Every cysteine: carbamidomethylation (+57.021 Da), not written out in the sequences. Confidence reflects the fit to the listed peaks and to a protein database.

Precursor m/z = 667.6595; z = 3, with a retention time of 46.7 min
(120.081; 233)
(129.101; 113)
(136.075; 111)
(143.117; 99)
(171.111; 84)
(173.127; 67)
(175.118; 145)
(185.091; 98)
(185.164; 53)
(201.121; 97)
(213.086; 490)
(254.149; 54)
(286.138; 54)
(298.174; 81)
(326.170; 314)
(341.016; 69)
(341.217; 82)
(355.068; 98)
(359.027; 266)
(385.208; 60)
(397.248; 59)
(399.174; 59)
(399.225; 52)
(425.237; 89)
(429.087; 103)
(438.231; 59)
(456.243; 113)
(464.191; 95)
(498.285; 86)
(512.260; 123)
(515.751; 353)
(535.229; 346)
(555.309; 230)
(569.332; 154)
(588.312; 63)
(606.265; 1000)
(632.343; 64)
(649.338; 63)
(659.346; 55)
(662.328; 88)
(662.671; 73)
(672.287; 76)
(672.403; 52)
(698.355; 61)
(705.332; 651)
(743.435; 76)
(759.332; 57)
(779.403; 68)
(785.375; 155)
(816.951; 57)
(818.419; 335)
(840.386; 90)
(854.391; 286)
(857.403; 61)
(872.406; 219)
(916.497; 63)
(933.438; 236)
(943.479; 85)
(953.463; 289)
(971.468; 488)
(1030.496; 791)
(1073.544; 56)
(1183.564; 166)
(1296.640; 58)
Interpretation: GFGHICISVPDIVAACER
Reliability: confident
Modified residues: only the fixed ones
Calculated monoisotopic mass: 1999.9608 Da
Error: -2.1 ppm
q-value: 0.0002
Order not shown by the fragments: G1-H4, C16-E17
Marked peaks:
(120.081; 233) <immonium F>
(129.101; 113) <n/a>
(136.075; 111) <n/a>
(143.117; 99) <int. VA-CO>
(171.111; 84) <int. VA>
(173.127; 67) <int. IS-CO>
(175.118; 145) <y1>
(185.091; 98) <int. PD-CO>
(185.164; 53) <n/a>
(201.121; 97) <int. IS>
(213.086; 490) <int. PD>
(254.149; 54) <n/a>
(286.138; 54) <n/a>
(298.174; 81) <n/a>
(326.170; 314) <int. PDI>
(341.016; 69) <n/a>
(341.217; 82) <n/a>
(355.068; 98) <n/a>
(359.027; 266) <n/a>
(385.208; 60) <n/a>
(397.248; 59) <n/a>
(399.174; 59) <b4>
(399.225; 52) <int. DIVA>
(425.237; 89) <int. VPDI>
(429.087; 103) <n/a>
(438.231; 59) <n/a>
(456.243; 113) <n/a>
(464.191; 95) <y3>
(498.285; 86) <n/a>
(512.260; 123) <b5>
(515.751; 353) <y9^2>
(535.229; 346) <y4>
(555.309; 230) <n/a>
(569.332; 154) <n/a>
(588.312; 63) <n/a>
(606.265; 1000) <y5>
(632.343; 64) <n/a>
(649.338; 63) <n/a>
(659.346; 55) <n/a>
(662.328; 88) <n/a>
(662.671; 73) <n/a>
(672.287; 76) <b6>
(672.403; 52) <n/a>
(698.355; 61) <b13^2>
(705.332; 651) <y6>
(743.435; 76) <n/a>
(759.332; 57) <n/a>
(779.403; 68) <n/a>
(785.375; 155) <b7>
(816.951; 57) <n/a>
(818.419; 335) <y7>
(840.386; 90) <n/a>
(854.391; 286) <b8-H2O>
(857.403; 61) <n/a>
(872.406; 219) <b8>
(916.497; 63) <n/a>
(933.438; 236) <y8>
(943.479; 85) <a9>
(953.463; 289) <b9-H2O>
(971.468; 488) <b9>
(1030.496; 791) <y9>
(1073.544; 56) <n/a>
(1183.564; 166) <b11>
(1296.640; 58) <b12>

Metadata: Enzymatic digestion was performed using trypsin. Recorded with HCD fragmentation (instrument: LTQ Orbitrap Elite).